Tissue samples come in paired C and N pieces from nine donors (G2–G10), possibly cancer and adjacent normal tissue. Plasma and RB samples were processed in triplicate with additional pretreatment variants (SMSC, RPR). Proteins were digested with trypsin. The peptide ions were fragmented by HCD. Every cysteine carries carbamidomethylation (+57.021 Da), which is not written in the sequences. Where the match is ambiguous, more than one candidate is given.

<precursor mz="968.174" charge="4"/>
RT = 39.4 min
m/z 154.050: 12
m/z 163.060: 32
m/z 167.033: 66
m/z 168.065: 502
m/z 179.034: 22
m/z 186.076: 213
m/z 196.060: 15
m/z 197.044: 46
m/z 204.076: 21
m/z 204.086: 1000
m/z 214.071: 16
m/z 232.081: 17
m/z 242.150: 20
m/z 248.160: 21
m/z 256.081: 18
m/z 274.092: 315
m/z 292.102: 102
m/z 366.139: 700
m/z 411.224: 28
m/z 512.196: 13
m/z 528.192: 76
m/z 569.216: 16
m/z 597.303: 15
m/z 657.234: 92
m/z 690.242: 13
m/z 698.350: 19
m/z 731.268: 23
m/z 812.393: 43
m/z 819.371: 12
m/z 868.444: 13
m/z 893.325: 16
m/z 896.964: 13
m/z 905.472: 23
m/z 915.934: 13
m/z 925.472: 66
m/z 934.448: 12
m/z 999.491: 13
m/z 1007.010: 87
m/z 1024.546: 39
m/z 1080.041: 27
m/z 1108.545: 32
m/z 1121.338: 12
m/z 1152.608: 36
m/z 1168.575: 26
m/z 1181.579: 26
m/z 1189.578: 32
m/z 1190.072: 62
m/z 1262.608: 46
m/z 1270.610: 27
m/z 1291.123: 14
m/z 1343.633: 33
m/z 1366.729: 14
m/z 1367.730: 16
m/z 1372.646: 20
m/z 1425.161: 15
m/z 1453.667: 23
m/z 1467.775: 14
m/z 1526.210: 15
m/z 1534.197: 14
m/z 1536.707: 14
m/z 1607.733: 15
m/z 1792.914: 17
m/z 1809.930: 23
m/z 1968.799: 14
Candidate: LN[+2059.7349]DTTLQVLNTWYTK
Assignment confidence: strong
Also possible: none in contention
Formula: C161H257N25O83
Calculated monoisotopic mass: 3868.6658 Da
Bond coverage: 10 of 14
Order not fixed by the main ion series: L1-D3, T5-L6, T14-K15
Peaks accounted for:
y2 +TK	248.160
y3 +Y	411.224
y4 +W	597.303
y5 +T	698.350
y6 +N	812.393
y7 +L	925.472
y8 +V	1024.546
y9 +Q	1152.608
y11 +TL	1366.729
y12 +T	1467.775
b8-17	868.444
HexNAc-2H2O	168.065
HexNAc-H2O	186.076
HexNAc	204.086
NeuAc-H2O	274.092
NeuAc	292.102
HexHexNAc	366.139
HexHexNAcFuc	512.196
Hex2HexNAc	528.192
HexHexNAcNeuAc	657.234
Y0^2+	905.472
Y1^2+	1007.010
Y1+Fuc^2+	1080.041
Y2^2+	1108.545
Y2+Fuc^2+	1181.579
Y3^2+	1189.578
Y4^2+	1270.610
Y0	1809.930
LQ internal	242.150
Y3^2+ M+1	1190.072
y11 M+1	1367.730